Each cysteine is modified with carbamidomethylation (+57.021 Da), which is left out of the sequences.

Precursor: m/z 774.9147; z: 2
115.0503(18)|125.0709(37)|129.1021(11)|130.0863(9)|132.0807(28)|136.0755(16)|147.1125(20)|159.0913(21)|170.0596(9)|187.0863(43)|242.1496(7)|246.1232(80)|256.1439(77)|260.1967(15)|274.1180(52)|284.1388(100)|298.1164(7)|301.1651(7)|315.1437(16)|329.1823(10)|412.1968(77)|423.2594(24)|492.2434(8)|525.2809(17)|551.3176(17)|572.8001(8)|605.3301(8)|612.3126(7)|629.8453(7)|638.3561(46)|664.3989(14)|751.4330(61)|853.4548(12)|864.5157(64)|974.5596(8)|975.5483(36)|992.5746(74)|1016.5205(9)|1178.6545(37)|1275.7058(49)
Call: SWPWQISLQYLK - secure
PTMs: none | Explained intensity: 84% | Cleavages seen: 10 of 11 | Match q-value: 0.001 | Precursor neutral mass: 1547.815 Da
Assigned peaks: 129.1021 (y1-H2O) | 130.0863 (y1-NH3) | 136.0755 (immonium Y) | 147.1125 (y1) | 159.0913 (immonium W) | 242.1496 (internal-QI) | 246.1232 (a2) | 256.1439 (internal-WP-CO) | 260.1967 (y2) | 274.1180 (b2) | 284.1388 (internal-WP) | 315.1437 (internal-WQ) | 329.1823 (internal-QIS) | 412.1968 (internal-PWQ) | 423.2594 (y3) | 492.2434 (internal-SLQY) | 525.2809 (internal-PWQI) | 551.3176 (y4) | 612.3126 (internal-PWQIS) | 629.8453 (y10-NH3(2+)) | 638.3561 (y10(2+)) | 664.3989 (y5) | 751.4330 (y6) | 864.5157 (y7) | 974.5596 (y8-H2O) | 975.5483 (y8-NH3) | 992.5746 (y8) | 1178.6545 (y9) | 1275.7058 (y10)

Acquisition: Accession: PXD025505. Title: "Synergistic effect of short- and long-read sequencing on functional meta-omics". Conditions of this sample: organism: human gut metagenome; material: feces; clinical group: healthy; extract: protein fraction from sequential DNA/RNA/protein extraction, in-gel tryptic digest. Digestion: trypsin. The data come from Q Exactive HF.